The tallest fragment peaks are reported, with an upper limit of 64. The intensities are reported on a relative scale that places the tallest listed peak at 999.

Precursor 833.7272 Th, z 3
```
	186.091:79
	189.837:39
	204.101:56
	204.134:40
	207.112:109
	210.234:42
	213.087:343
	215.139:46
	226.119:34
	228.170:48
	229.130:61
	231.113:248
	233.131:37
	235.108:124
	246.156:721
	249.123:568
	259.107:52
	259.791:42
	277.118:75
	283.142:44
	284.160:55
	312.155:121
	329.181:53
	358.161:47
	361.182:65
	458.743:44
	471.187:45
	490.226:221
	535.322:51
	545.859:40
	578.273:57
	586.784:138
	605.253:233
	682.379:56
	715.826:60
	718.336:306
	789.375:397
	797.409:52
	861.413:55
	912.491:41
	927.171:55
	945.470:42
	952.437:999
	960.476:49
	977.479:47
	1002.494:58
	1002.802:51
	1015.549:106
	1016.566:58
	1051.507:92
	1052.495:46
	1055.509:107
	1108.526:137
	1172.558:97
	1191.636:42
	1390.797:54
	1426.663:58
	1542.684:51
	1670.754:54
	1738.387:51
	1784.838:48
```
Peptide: EFPDVKLEDFGNGVYALDEDAR, 0.99
Elemental formula: C111H163N27O39; Precursor error: -0.2 ppm; Share of listed intensity explained: 69%; Bond coverage: 11 of 21; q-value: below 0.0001; Protein: L-cysteine S-thiosulfotransferase subunit SoxA (soxA, Q8KDM7); Protein positions: 49-70; Order not fixed by the main ion series: E1-F2, P3-D9, F10-N12, A21-R22
Peak assignments: [(246.16, "y2 +AR"), (361.18, "y3 +D"), (490.23, "y4 +E"), (605.25, "y5 +D"), (718.34, "y6 +L"), (789.38, "y7 +A"), (952.44, "y8 +Y"), (1051.51, "y9 +V"), (1108.53, "y10 +G"), (1426.66, "y13 +FGN"), (277.12, "b2 +EF"), (229.13, "y2-NH3"), (259.11, "b2-H2O"), (471.19, "b4-H2O"), (1055.51, "b9-H2O"), (249.12, "a2"), (207.11, "int YA-CO"), (213.09, "int PD"), (228.17, "int VK"), (235.11, "int YA"), (312.16, "int PDV"), (358.16, "int LED"), (682.38, "int PDVKLE")]

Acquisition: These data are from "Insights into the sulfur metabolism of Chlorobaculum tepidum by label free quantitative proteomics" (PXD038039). Source organism: Chlorobaculum tepidum TLS. Experimental condition: material: whole cell lysate; time: 40 hours post incubation. The proteins had been digested by trypsin. Fragmentation used: HCD.